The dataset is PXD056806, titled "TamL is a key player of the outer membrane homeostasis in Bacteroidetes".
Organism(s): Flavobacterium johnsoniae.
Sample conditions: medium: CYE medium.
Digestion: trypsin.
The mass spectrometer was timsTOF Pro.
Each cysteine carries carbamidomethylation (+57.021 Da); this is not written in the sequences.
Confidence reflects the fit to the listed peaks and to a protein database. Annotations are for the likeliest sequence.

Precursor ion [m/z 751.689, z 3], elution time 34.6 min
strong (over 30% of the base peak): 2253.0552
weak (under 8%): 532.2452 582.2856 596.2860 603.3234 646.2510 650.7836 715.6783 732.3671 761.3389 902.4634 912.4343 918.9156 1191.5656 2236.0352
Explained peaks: [(2253.0552, "precursor"), (732.3671, "y7"), (1191.5656, "b10"), (902.4634, "y9"), (603.3234, "y6"), (596.2860, "b10++"), (918.9156, "b16++"), (912.4343, "y16++"), (761.3389, "b13++")]
First choice: NSEVKDKNFECGIESVGNAR
Match confidence: probable
PTMs: only the fixed ones
Chemical formula: C92H149N29O35S
Calculated mass: 2252.0492 Da
Intensity explained: 91%
Cleavages seen: 6 of 19
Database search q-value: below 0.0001
Protein match: NADH-quinone oxidoreductase subunit A (nuoA, A5FKJ0)
Location: 37-56
Species: Flavobacterium johnsoniae
Precursor neutral mass: 2252.045 Da
Order not shown by the fragments: N1-V4, K5-E10, G12-I13, S15-V16, G17-R20